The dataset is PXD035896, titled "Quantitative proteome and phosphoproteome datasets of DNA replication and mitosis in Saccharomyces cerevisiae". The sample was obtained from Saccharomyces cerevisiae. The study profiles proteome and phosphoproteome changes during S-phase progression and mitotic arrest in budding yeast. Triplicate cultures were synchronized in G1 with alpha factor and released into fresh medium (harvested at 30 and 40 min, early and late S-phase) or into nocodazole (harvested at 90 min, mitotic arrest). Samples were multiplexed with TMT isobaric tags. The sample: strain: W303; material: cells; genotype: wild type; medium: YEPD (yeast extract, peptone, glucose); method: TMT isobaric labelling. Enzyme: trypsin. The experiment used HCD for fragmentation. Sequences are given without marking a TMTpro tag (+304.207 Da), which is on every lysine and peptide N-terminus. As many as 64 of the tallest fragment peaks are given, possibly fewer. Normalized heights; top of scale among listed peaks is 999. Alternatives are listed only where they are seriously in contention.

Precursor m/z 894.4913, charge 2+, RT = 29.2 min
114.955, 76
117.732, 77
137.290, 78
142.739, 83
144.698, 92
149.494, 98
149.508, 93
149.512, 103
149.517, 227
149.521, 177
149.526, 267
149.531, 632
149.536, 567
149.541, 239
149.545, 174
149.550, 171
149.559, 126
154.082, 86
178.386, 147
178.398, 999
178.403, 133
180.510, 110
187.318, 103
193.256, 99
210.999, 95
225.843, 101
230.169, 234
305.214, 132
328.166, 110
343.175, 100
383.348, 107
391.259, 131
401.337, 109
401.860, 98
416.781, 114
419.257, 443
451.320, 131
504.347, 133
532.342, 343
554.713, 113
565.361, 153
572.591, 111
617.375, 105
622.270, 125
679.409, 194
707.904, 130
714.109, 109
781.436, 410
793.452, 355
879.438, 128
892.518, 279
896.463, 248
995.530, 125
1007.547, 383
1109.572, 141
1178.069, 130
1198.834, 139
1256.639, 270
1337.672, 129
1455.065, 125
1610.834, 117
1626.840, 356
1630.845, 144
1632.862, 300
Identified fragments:
ion	m/z
y1+	451.320
y2+	565.361
y4+	781.436
y5+	896.463
y6+	995.530
y7+	1109.572
y8+	1256.639
b1+	419.257
b2+	532.342
b3+	679.409
b4+	793.452
b5+	892.518
b6+	1007.547
b9+	1337.672
y5-NH3+	879.438
a1+	391.259
a2+	504.347
cleaved tag	305.214
Call: NIFNVDSENK
Reliability: 99%
Mods: only the fixed ones
Molecular formula: C66[13C]14H128N16[15N]4O25
Theoretical neutral mass: 1786.9711 Da
Mass error: -1.7 ppm
Matched intensity: 34%
Source protein: MICOS complex subunit MIC27 (MIC27, P50945)
Residues: 90-99
Organism: Saccharomyces cerevisiae
Order not shown by the fragments: S7-E8